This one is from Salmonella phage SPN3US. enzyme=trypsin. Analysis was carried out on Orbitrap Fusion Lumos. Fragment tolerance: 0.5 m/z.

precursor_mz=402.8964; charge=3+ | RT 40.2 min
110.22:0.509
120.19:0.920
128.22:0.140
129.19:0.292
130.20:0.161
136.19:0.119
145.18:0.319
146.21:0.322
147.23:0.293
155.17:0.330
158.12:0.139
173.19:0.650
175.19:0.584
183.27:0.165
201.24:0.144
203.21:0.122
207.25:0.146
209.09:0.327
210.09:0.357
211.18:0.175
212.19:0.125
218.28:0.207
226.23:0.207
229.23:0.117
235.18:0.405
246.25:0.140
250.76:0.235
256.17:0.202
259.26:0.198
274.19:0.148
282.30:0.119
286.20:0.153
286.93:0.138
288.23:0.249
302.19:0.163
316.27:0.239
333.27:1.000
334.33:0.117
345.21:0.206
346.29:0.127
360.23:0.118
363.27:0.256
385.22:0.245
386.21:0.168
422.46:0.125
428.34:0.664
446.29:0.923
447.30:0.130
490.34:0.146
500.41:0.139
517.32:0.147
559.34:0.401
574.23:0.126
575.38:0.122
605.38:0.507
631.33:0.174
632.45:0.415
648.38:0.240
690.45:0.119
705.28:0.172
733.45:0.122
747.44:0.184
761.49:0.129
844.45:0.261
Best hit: KPHPGMLISAR (confidence 0.99)
Modified residues: none; Formula: C53H91N17O13S; Monoisotopic mass: 1205.6703 Da; Error: -2.4 ppm; Order taken from the database: K1-P2
Peak identities: 175.19 = y1 | 246.25 = y2 | 333.27 = y3 | 446.29 = y4 | 559.34 = y5 | 690.45 = y6 | 747.44 = y7 | 844.45 = y8 | 226.23 = b2 | 363.27 = b3 | 517.32 = b5 | 259.26 = b5^2 | 648.38 = b6 | 761.49 = b7 | 158.12 = y1-17 | 345.21 = b3-18 or b10^3 | 110.22 = imm(H) | 447.30 = y4 M+1